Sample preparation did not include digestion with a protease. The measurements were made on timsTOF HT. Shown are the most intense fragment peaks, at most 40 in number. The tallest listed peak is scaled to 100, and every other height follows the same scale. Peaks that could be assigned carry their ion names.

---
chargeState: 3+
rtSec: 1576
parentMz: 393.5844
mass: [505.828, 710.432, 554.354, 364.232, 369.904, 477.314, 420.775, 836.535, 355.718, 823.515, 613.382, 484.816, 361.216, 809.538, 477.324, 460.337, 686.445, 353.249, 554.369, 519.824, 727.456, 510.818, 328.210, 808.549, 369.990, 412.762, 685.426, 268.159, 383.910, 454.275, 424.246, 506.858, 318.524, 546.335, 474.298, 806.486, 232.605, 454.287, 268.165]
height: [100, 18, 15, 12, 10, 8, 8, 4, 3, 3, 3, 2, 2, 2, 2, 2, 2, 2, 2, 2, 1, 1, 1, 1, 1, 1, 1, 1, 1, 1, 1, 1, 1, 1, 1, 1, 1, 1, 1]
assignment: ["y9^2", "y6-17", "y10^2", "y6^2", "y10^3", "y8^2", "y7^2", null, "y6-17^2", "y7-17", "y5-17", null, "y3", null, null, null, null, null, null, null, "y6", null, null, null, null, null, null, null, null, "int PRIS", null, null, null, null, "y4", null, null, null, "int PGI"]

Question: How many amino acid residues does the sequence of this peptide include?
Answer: Residue count: 11.

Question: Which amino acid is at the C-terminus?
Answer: Arginine, R.

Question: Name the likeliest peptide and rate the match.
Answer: APGIIPRISVR
Confidence: firm